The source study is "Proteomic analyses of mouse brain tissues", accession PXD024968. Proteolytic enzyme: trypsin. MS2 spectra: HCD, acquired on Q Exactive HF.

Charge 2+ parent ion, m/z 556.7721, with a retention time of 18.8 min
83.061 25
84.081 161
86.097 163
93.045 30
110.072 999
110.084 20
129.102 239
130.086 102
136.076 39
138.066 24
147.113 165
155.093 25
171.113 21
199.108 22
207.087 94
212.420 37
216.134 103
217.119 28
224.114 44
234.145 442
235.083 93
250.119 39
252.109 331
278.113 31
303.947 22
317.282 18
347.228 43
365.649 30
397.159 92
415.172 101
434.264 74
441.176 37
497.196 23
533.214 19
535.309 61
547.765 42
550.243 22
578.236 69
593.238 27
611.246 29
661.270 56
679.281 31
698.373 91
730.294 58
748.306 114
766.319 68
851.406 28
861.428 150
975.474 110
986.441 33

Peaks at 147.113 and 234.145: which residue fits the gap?
The spacing comes out at 87.032. That corresponds to serine (S), residue mass 87.032.

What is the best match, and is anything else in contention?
{"HNYYTSISK": "99%"}

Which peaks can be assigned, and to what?
Imm-K-NH3: 84.08
Imm-L/I: 86.10
Imm-H: 110.07
y1-H2O+: 129.10
y1-NH3+: 130.09
Imm-Y: 136.08
y1+: 147.11
y2-H2O+: 216.13
y2-NH3+: 217.12
a2+: 224.11
y2+: 234.15
b2-NH3+: 235.08
internal NY-CO: 250.12
b2+: 252.11
internal NY: 278.11
y3+: 347.23
b3-H2O+: 397.16
b3+: 415.17
y4+: 434.26
internal NYY: 441.18
y5+: 535.31
parent-H2O++: 547.77
a4+: 550.24
b4+: 578.24
b5-H2O+: 661.27
b5+: 679.28
y6+: 698.37
b6-H2O+: 748.31
b6+: 766.32
y7+: 861.43
y8+: 975.47

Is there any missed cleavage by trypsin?
No.

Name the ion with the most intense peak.
You are looking at Imm-H at m/z 110.072, which corresponds to the immonium ion of histidine.

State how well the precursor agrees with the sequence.
The error is -0.2 ppm relative to the theoretical m/z of 556.7722.